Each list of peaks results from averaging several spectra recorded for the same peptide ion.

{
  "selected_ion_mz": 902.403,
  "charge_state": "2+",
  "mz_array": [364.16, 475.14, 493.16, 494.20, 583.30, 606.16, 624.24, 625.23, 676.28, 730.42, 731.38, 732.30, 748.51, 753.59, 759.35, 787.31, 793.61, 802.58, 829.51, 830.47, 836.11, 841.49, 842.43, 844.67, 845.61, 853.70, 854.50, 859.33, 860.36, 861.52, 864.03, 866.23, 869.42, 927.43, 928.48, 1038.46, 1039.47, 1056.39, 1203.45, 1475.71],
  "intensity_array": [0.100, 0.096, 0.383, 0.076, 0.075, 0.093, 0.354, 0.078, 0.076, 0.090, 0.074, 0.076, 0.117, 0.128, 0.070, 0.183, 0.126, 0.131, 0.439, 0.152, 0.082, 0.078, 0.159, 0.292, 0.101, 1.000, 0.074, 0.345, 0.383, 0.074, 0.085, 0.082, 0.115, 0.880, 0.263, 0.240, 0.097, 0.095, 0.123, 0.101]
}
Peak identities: 606.16 (y5) | 927.43 (y8 +PS[Phospho]G) | 1056.39 (y9 +E) | 1203.45 (y10 +F) | 1475.71 (y13 +ASN) | 802.58 (y14^2 +Q) | 748.51 (b7) | 732.30 (y7-H3PO4) | 829.51 (y8-H3PO4) | 1038.46 (y9-H2O) | 753.59 (y14-H3PO4^2) | 793.61 (y14-H2O^2) | 583.30 (b6-H2O) | 730.42 (b7-H2O) | 860.36 (b8-NH3) | 859.33 (y15^2 or b8-H2O) | 853.70 (p-H3PO4^2) | 861.52 (b8-NH3 iso1) | 928.48 (y8 iso1) | 1039.47 (y9-H2O iso1)
Top candidate: SIQASNFEPS[Phospho]GSMQLK
Estimated probability: 55%
Could also be: SIQASNFEPSGS[Phospho]MQLK - 45%
Too few site-determining ions to place the modification firmly.

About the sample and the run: The sample originates from Plasmodium falciparum. The peptide ions were fragmented by CID. Expect fragment mass errors of up to 0.5 m/z.